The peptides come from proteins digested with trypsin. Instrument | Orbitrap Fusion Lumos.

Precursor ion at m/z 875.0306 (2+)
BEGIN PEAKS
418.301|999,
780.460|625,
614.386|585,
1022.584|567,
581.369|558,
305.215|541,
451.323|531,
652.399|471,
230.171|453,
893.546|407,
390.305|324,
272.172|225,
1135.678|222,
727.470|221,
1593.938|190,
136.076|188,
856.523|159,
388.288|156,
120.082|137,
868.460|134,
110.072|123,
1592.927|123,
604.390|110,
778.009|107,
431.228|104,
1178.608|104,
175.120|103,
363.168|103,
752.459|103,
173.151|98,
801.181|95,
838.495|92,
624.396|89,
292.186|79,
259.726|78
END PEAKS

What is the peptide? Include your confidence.
#1 (tmtpro)-LYAQLEIYK(tmtpro) [99%]

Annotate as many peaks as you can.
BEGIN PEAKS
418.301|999 b1,
780.460|625 b4,
614.386|585 y2,
1022.584|567 b6,
581.369|558 b2,
305.215|541 tag ion,
451.323|531 y1,
652.399|471 b3,
230.171|453 unassigned,
893.546|407 b5,
390.305|324 a1,
272.172|225 unassigned,
1135.678|222 b7,
727.470|221 y3,
1593.938|190 unassigned,
136.076|188 imm. Y,
856.523|159 y4,
388.288|156 unassigned,
120.082|137 unassigned,
868.460|134 unassigned,
110.072|123 unassigned,
1592.927|123 unassigned,
604.390|110 unassigned,
778.009|107 unassigned,
431.228|104 unassigned,
1178.608|104 unassigned,
175.120|103 unassigned,
363.168|103 int. YAQ,
752.459|103 unassigned,
173.151|98 unassigned,
801.181|95 unassigned,
838.495|92 y4-18,
624.396|89 unassigned,
292.186|79 unassigned,
259.726|78 unassigned
END PEAKS